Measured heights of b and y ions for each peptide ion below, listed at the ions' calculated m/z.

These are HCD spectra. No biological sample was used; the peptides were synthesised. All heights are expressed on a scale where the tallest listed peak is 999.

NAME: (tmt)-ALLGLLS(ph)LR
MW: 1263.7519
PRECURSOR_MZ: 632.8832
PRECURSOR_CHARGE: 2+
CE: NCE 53
#mz  relative abundance  Ion
175.119  629  y1
288.203  180  y2
301.207  999  b1
414.291  709  b2
527.375  340  b3
584.397  679  b4
697.481  80  b5
$$$$

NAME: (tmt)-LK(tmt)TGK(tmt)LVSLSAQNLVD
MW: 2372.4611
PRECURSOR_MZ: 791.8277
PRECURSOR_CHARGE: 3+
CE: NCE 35
#mz  relative abundance  Ion
233.113  212  y2
343.254  61  b1
350.760  30  b2^2
608.423  91  b5^2
664.965  182  b6^2
700.512  121  b2
758.016  272  b8^2
801.560  30  b3
814.558  303  b9^2
858.074  454  b10^2
858.581  333  b4
893.592  484  b11^2
957.621  605  b12^2
1014.643  999  b13^2
1071.185  121  b14^2
$$$$

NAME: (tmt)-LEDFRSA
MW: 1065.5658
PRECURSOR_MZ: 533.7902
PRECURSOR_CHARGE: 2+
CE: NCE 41
#mz  relative abundance  Ion
177.087  80  y2
333.188  40  y3
343.254  120  b1
445.750  40  b5^2
472.297  170  b2
480.257  839  y4
587.324  999  b3
595.283  60  y5
724.326  40  y6
734.392  110  b4
$$$$

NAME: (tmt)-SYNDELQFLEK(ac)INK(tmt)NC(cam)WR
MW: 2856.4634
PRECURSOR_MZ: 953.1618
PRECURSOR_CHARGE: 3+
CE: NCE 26
#mz  relative abundance  Ion
175.119  380  y1
317.202  180  b1
480.266  160  b2
553.790  220  y6^2
610.332  130  y7^2
635.272  150  y4
695.385  759  y8^2
709.335  869  b4
759.906  280  y9^2
816.448  290  y10^2
838.378  599  b5
889.982  210  y11^2
951.462  240  b6
1010.554  310  y13^2
1075.075  999  y14^2
1079.521  250  b7
1106.573  310  y6
1112.107  330  b14^2
1189.610  150  y16^2
1219.657  190  y7
1342.183  300  b17^2
$$$$

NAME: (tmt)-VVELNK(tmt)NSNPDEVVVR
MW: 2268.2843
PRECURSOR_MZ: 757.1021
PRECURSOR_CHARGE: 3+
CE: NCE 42
#mz  relative abundance  Ion
175.119  999  y1
274.187  150  y2
329.239  799  b1
373.256  120  y3
428.307  310  b2
472.324  300  y4
557.350  410  b3
571.371  90  b6^2
601.367  519  y5
628.392  80  b7^2
670.434  100  b4
671.908  60  b8^2
716.394  30  y6
728.930  190  b9^2
743.415  20  y11^2
777.456  10  b10^2
784.477  60  b5
800.436  10  y12^2
813.446  170  y7
834.970  150  b11^2
856.978  30  y13^2
899.491  100  b12^2
921.500  10  y14^2
927.489  50  y8
971.034  20  y15^2
1014.521  70  y9
1048.094  20  b15^2
1128.564  80  y10
$$$$

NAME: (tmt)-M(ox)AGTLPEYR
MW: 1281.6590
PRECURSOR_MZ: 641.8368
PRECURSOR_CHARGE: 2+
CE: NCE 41
#mz  relative abundance  Ion
175.119  579  y1
338.182  999  y2
339.184  80  y5^2
377.206  50  b1
448.243  10  b2
467.225  10  y3
505.264  20  b3
564.278  190  y4
606.312  110  b4
677.362  180  y5
719.396  70  b5
778.409  50  y6
835.431  180  y7
906.468  390  y8
945.491  20  b7
$$$$

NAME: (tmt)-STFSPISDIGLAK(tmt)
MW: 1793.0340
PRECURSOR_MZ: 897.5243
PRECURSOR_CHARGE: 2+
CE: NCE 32
#mz  relative abundance  Ion
317.202  260  b1
376.276  559  y1
418.250  310  b2
447.313  420  y2
560.397  140  y3
565.318  509  b3
571.853  40  y9^2
617.418  539  y4
652.350  999  b4
730.502  779  y5
749.403  30  b5
845.529  160  y6
862.487  280  b6
932.561  380  y7
949.519  110  b7
1045.646  70  y8
1064.546  769  b8
1142.698  799  y9
1177.630  190  b9
1229.730  350  y10
1234.652  150  b10
1347.736  200  b11
1376.799  140  y11
1418.773  180  b12
1477.846  130  y12
$$$$

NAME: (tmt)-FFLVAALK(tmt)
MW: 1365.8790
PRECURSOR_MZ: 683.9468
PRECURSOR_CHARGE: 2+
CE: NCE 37
#mz  relative abundance  Ion
376.276  909  y1
377.239  999  b1
489.360  440  y2
524.307  789  b2
560.397  500  y3
631.434  869  y4
637.391  859  b3
730.502  589  y5
736.460  659  b4
807.497  509  b5
843.586  330  y6
878.534  430  b6
990.655  480  y7
991.618  260  b7
$$$$